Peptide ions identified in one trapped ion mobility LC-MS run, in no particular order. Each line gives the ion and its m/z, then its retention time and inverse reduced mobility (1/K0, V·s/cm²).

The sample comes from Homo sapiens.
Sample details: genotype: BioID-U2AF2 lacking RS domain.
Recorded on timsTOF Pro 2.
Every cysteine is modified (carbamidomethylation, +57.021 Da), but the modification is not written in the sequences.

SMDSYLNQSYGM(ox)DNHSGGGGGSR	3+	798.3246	47.2	0.943
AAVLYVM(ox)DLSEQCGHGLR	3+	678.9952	63.6	0.968
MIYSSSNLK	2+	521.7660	40.9	0.888
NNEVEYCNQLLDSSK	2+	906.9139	57.4	1.139
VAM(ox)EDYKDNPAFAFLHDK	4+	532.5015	66.7	0.867
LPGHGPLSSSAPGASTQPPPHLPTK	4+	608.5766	51.8	0.955
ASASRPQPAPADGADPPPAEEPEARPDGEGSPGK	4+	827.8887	40.2	1.049
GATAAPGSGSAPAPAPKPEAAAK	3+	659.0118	34.4	0.965
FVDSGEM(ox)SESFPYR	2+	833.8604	57.8	1.058
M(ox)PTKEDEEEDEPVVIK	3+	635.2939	42.9	0.941
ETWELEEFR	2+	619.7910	70.0	0.947
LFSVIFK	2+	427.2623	73.8	0.787
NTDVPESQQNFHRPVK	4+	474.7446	32.1	0.817
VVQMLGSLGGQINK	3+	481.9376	66.2	0.840
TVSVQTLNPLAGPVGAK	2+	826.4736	72.9	1.089
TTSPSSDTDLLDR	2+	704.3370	50.1	0.985
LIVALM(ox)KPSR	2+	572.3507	46.8	0.954
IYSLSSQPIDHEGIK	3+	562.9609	55.5	0.870
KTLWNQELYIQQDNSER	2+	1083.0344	61.4	1.220
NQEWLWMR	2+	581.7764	72.4	0.931
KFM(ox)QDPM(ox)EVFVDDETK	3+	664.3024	55.7	0.919
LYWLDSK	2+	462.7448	62.5	0.843
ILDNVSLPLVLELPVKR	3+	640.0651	95.7	0.964
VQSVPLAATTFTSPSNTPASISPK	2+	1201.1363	74.9	1.312
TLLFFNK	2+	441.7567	69.7	0.810
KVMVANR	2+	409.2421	52.3	0.764